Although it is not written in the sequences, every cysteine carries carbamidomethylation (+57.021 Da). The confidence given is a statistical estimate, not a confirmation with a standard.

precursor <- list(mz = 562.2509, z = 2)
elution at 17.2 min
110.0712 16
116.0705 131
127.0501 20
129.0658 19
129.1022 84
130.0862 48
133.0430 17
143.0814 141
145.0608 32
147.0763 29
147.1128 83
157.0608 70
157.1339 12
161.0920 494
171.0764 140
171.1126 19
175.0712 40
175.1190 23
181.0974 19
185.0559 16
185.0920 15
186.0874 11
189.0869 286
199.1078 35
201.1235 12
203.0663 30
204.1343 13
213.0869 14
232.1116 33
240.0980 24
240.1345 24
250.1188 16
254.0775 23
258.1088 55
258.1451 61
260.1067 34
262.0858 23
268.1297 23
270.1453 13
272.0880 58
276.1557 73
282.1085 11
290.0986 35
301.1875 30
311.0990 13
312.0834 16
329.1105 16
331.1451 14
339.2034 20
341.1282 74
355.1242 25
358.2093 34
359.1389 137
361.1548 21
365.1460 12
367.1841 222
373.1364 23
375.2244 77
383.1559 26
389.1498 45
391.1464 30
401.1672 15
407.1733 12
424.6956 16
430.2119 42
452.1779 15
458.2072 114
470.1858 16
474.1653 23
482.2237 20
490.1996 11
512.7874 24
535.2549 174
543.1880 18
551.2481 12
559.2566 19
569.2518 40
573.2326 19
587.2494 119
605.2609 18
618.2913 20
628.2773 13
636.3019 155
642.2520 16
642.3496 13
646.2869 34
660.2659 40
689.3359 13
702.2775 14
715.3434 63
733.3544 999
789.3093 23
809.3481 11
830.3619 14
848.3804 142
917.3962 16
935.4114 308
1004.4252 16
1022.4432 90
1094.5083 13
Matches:
1) TSSDPTCVEK [99%]
Formula: C44H74N12O20S
Monoisotopic mass: 1122.4863 Da
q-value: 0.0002
Species: Homo sapiens
Neutral mass: 1122.487 Da
Identified fragments: 733.3544 (y6) | 161.0920 (a2) | 935.4114 (y8) | 189.0869 (b2) | 367.1841 (y6(2+)) | 535.2549 (y4) | 636.3019 (y5) | 848.3804 (y7) | 171.0764 (b2-H2O) | 359.1389 (internal-PTC) | 587.2494 (internal-PTCVE) | 458.2072 (internal-PTCV) | 1022.4432 (y9) | 129.1022 (y1-H2O) | 147.1128 (y1) | 375.2244 (y3) | 341.1282 (internal-PTC-H2O) | 276.1557 (y2) | 157.0608 (internal-SS-H2O) | 715.3434 (y6-H2O) | 258.1451 (y2-H2O) | 272.0880 (internal-SSD-H2O) | 258.1088 (b3-H2O) | 130.0862 (y1-NH3) | 389.1498 (internal-CVE) | 175.0712 (internal-SS) | 199.1078 (internal-PT) | 290.0986 (internal-SSD) | 260.1067 (internal-CV) | 232.1116 (internal-CV-CO) | 203.0663 (internal-SD) | 391.1464 (b4) | 147.0763 (internal-SS-CO) | 262.0858 (internal-TC) | 474.1653 (internal-DPTC) | 373.1364 (b4-H2O) | 361.1548 (internal-TCV) | 618.2913 (y5-H2O) | 181.0974 (internal-PT-H2O) | 171.1126 (internal-PT-CO) | 133.0430 (imm(C(cam))) | 185.0559 (internal-SD-H2O) | 424.6956 (y7(2+)) | 470.1858 (b5-H2O) | 917.3962 (y8-H2O) | 185.0920 (internal-DP-CO) | 401.1672 (internal-SDPT) | 213.0869 (internal-DP) | 490.1996 (internal-TCVE)

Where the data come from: The sample analysed here came from Homo sapiens. The sample: strain: HEK293T; material: cells; genotype: control vector; treatment: control (empty vector); extract: anti-Flag immunoprecipitation. Protein cleavage by trypsin. Peptides were fragmented with HCD and the spectra were recorded on Orbitrap Fusion Lumos.